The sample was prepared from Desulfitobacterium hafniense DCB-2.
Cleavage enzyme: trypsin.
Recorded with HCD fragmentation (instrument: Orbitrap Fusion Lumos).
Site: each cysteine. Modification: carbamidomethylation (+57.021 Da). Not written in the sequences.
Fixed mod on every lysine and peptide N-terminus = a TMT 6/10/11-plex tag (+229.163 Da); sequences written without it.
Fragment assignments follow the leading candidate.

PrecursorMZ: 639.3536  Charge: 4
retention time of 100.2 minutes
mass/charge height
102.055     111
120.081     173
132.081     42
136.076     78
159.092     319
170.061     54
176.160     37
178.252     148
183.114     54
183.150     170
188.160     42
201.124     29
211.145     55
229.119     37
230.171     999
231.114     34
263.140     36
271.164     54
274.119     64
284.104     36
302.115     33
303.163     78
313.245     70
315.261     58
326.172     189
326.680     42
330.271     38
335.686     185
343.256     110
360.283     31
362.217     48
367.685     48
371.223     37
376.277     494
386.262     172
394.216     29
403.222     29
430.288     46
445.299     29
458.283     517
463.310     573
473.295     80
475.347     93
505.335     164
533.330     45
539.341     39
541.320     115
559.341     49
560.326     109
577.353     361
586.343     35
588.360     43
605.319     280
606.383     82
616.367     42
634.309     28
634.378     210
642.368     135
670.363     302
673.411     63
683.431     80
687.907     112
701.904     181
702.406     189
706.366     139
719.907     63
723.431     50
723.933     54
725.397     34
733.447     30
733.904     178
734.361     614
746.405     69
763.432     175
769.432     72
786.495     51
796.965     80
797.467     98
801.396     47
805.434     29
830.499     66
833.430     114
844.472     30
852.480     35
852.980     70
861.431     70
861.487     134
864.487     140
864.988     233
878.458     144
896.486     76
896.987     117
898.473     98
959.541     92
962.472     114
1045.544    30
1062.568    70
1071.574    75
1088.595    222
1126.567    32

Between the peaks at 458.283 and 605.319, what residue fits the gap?
Spacing 147.036 -> methionine (M) with oxidation, residue mass 147.035.

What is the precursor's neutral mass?
Computed: 2553.385 Da. Method: (m/z − 1.00728) × 4.

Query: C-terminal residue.
K (lysine).

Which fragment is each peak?
y1 (376.277), y2 (463.310), y3 (577.353), y4 (763.432), y5 (878.458), y7 (1088.595), y8^2 (723.431), y9^2 (796.965), y10^2 (861.487), b1 (343.256), b2 (458.283), b3 (605.319), b4 (734.361), b5 (833.430), b6 (962.472), b8^2 (733.904), b11^2 (896.486), y2-18 (445.299), y3-18 (559.341), y3-17 (560.326), y4-17 (746.405), y5-17 (861.431), y7-17 (1071.574), y10-18^2 (852.480), y10-17^2 (852.980), b3-64 (541.320), b4-64 (670.363), b5-64 (769.432), b6-64 (898.473), b7-64 (1045.544), b8-17^2 (725.397), a1 (315.261), a2 (430.288), a4 (706.366), a5 (805.434), internal-PI-28 (183.150), internal-EV-28 (201.124), internal-PI (211.145), internal-EV (229.119), internal-DW-28 (274.119), internal-DW (302.115), internal-PID (326.172), internal-FK (505.335), internal-EFK-18 (616.367), internal-EFK (634.378), internal-KPID (683.431), internal-VEFK (733.447), Imm-E (102.055), Imm-F (120.081), Imm-W (159.092), whole tag (230.171), y8^2 isotope (723.933), y9^2 isotope (797.467), b11^2 isotope (896.987)

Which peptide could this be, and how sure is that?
{"LDM(+15.99)EVEFKPIDWNSK": "99%"}

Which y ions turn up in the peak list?
y1, y2, y3, y4, y5, y7, y8, y9 and y10.

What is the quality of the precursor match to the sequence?
m/z (calc) = 639.3512; error = +3.7 ppm.